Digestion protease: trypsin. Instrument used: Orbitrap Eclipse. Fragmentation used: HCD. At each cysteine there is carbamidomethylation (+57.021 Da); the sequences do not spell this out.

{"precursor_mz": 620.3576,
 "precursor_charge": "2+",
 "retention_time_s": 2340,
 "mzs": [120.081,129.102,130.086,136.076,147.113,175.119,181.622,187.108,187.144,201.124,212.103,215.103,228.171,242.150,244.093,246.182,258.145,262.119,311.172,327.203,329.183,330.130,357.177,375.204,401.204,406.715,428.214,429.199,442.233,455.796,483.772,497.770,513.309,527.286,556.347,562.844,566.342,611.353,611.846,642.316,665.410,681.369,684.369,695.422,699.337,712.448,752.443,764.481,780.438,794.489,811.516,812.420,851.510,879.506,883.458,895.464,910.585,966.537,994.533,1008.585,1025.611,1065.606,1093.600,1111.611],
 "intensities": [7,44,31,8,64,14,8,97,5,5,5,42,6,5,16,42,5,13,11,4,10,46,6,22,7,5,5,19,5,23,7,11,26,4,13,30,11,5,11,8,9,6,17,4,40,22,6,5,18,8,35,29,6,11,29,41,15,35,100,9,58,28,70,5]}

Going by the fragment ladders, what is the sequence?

The precursor's neutral mass is 1238.701 Da, given m/z 620.3576 and charge 2+.

The y-ion series, read from the C-terminus, with a start of 19.018 (water plus a proton):
y1 147.113: +128.095 = K
y2 246.182: +99.069 = V
y ion 556.347: +310.165 = a gap, left open
y ion 712.448: +156.101 = R
y ion 811.516: +99.068 = V
y ion 910.585: +99.069 = V
y ion 1025.611: +115.026 = D
Beyond the last y ion, up to the whole peptide (MH+): 214.10 = possibly D + V (order not shown)

Reading the b ions from the N-terminus, with a proton (1.007) as the start:
b2 215.103: +214.096 = possibly D + V (order not shown)
b3 330.130: +115.027 = D
b4 429.199: +99.069 = V
b6 684.369: +255.170 = possibly R + V (order not shown)
b8 895.464: +211.095 = possibly N + P (order not shown)
b9 994.533: +99.069 = V
b10 1093.600: +99.067 = V
Mass difference, last b ion to MH+ minus H2O: 128.10 = K

The steps fix (214.096 Da)DVVR(211.095 Da)VVK, where a mass stands for residues that they leave open.

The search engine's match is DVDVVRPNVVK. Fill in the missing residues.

The gap of 214.096 is DV, calculated 214.095.
The gap of 211.095 is PN, calculated 211.096.
Whole peptide: calculated 1238.698 Da, measured 1238.701.

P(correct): 99%
Labelled peaks:
994.533,b9
187.108,a2
1093.600,b10
147.113,y1
1025.611,y9
330.130,b3
129.102,y1-H2O
246.182,y2
215.103,b2
895.464,b8
811.516,y7
966.537,a9
130.086,y1-NH3
562.844,y10^2+
1065.606,a10
513.309,y9^2+
455.796,y8^2+
712.448,y6
429.199,b4
684.369,b6
910.585,y8
556.347,y5
311.172,int. PNV
611.846,precursor-NH3^2+
497.770,b9^2+
1008.585,y9-NH3
794.489,y7-NH3
401.204,a4
228.171,y2-H2O
611.353,precursor-H2O^2+
212.103,int. PN
695.422,y6-NH3